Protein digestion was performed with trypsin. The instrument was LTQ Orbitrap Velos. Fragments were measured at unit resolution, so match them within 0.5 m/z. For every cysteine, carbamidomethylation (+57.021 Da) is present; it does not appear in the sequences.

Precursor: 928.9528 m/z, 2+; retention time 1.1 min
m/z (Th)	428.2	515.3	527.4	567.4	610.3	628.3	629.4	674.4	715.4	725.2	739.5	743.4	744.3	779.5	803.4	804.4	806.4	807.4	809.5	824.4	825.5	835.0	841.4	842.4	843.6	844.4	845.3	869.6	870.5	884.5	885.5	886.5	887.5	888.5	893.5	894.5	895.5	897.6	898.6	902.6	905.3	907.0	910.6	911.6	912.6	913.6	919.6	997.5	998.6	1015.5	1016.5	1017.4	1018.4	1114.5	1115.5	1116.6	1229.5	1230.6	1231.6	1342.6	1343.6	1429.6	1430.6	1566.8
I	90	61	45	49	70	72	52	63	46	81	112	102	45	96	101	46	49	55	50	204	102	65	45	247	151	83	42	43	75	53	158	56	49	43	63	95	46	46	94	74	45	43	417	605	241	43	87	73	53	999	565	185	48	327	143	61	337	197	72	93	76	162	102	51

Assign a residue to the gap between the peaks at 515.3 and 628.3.
The difference is 113.0, which corresponds to leucine or isoleucine (L/I), residue mass 113.1.

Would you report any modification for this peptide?
No.

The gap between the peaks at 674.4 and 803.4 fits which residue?
A residue mass of 129.0, that of glutamate (E), matches the observed gap of 129.0.

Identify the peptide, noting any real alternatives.
GIEGASLDVPDEFVHSGK
Certainty: 99%

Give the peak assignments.
- 1015.5: y9+
- 1016.5: y9+ isotope
- 1229.5: y11+
- 1114.5: y10+
- 842.4: b9+
- 824.4: b9-H2O+
- 1230.6: y11+ isotope
- 1429.6: y13+ or b14+
- 843.6: b9+ isotope
- 1115.5: y10+ isotope
- 825.5: b9-H2O+ isotope
- 743.4: b8+
- 803.4: y7+
- 779.5: y15++
- 1342.6: y12+
- 428.2: b5+ or y4+
- 725.2: b8-H2O+
- 1343.6: y12+ isotope
- 997.5: y9-H2O+
- 628.3: b7+
- 610.3: b7-H2O+
- 674.4: y6+
- 515.3: b6+
- 998.6: y9-H2O+ isotope
- 1566.8: b15+
- 804.4: y7+ isotope
- 744.3: b8+ isotope
- 527.4: y5+

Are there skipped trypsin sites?
There are none.

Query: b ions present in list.
b6, b7, b8, b9 and b15.

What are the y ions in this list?
y5, y6, y7, y9, y10, y11, y12 and y15.

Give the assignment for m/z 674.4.
m/z 674.4 is labelled y6+, which refers to the last 6 residues (FVHSGK), charge 1+.